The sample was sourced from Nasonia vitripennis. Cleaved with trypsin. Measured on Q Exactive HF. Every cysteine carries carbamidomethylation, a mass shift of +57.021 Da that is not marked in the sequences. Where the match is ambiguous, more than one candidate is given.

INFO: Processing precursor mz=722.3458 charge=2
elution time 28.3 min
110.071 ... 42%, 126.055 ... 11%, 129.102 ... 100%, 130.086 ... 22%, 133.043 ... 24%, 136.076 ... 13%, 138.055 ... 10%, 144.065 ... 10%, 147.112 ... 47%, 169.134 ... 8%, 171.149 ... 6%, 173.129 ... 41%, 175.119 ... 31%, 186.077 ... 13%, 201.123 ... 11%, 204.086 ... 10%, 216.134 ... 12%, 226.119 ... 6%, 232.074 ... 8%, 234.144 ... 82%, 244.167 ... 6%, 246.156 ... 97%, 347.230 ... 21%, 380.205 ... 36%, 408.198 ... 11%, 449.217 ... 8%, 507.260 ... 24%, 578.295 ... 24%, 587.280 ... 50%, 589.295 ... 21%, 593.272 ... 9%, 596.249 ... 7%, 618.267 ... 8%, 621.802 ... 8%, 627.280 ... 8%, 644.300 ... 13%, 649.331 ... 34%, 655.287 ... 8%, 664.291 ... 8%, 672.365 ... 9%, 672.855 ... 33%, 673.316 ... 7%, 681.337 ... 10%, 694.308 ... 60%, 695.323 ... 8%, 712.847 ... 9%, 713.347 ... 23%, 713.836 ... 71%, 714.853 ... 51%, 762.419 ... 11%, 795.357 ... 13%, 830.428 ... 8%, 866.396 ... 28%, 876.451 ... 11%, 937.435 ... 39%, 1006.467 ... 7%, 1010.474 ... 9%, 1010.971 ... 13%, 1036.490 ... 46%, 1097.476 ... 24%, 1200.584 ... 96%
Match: VGNHCNLAACLSK - high, 99%
Mods: only the fixed ones; Elemental formula: C58H98N20O19S2; Theoretical neutral mass: 1442.6759 Da; Share of listed intensity explained: 59%; Bond coverage: 11 of 12; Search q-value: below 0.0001; Protein: Putative odorant binding protein 28 (OBP28, G8B1N3); Location: 104-116; Protein's organism: Nasonia vitripennis; Neutral mass: 1442.677 Da; Stretches of unproven order: V1-G2
Annotated peaks: a2 at 129.102; y2 at 234.144; prec-NH3²⁺ at 713.836; y10²⁺ at 587.280; y1 at 147.112; y9 at 1036.490; H immonium at 110.071; internal LS-CO at 173.129; b9 at 937.435; a4 at 380.205; y6 at 649.331; b8 at 866.396; b10 at 1097.476; C(cam) immonium at 133.043; y4 at 507.260; y5 at 578.295; prec-H2O²⁺ at 713.347; y1-NH3 at 130.086; y3 at 347.230; y11²⁺ at 644.300; b7 at 795.357; y2-H2O at 216.134; y7 at 762.419; y8 at 876.451; b4 at 408.198; internal LS at 201.123; internal AC at 232.074; y12-NH3²⁺ at 664.291